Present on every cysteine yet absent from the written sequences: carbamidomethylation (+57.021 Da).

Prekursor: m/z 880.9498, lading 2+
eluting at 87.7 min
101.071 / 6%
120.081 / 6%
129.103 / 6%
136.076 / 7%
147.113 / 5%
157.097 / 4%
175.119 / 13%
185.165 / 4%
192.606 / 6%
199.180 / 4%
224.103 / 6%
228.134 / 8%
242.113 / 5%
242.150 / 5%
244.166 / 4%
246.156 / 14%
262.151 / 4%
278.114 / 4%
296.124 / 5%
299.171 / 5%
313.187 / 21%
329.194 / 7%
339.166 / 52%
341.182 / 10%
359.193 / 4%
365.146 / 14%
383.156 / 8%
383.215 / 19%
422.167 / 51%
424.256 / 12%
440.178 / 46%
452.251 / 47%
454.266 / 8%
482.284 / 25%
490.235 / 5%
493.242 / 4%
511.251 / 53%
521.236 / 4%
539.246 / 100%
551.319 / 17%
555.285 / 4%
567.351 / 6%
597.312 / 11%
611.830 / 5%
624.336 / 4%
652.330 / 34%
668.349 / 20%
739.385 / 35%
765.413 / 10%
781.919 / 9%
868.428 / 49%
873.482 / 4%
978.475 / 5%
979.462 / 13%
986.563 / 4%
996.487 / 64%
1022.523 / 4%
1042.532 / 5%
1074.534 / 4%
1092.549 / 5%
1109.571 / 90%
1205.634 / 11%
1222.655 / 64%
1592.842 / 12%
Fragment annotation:
* 175.119 = y1
* 246.156 = y2
* 383.215 = y3
* 482.284 = y4
* 597.312 = y5
* 668.349 = y6
* 739.385 = y7
* 868.428 = y8
* 996.487 = y9
* 1109.571 = y10
* 555.285 = y10++
* 1222.655 = y11
* 611.830 = y11++
* 781.919 = y15++
* 296.124 = b3
* 383.156 = b4
* 440.178 = b5
* 539.246 = b6
* 652.330 = b7
* 765.413 = b8
* 1022.523 = b10
* 978.475 = y9-H2O
* 979.462 = y9-NH3
* 490.235 = y9-NH3++
* 1092.549 = y10-NH3
* 1205.634 = y11-NH3
* 278.114 = b3-H2O
* 365.146 = b4-H2O
* 422.167 = b5-H2O
* 521.236 = b6-H2O
* 511.251 = a6
* 624.336 = a7
* 129.103 = int GV-CO
* 157.097 = int GV
* 224.103 = int PSG-H2O
* 242.113 = int PSG
* 242.150 = int LQ
* 341.182 = int PSGV
* 454.266 = int PSGVI
* 567.351 = int PSGVIL
* 101.071 = immonium Q
Candidate sequences:
1. (pyro)-QSPSGVILQEAADVHAR	0.99
PTMs: cyclisation to pyroglutamate on the N-terminus
Intensity explained: 77%
From protein: Desmoplakin (DSP, P15924)
Residues: 986-1002
Taxon: Homo sapiens
Observed mass: 1759.885 Da

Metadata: The sample comes from Homo sapiens. Fragmentation | HCD.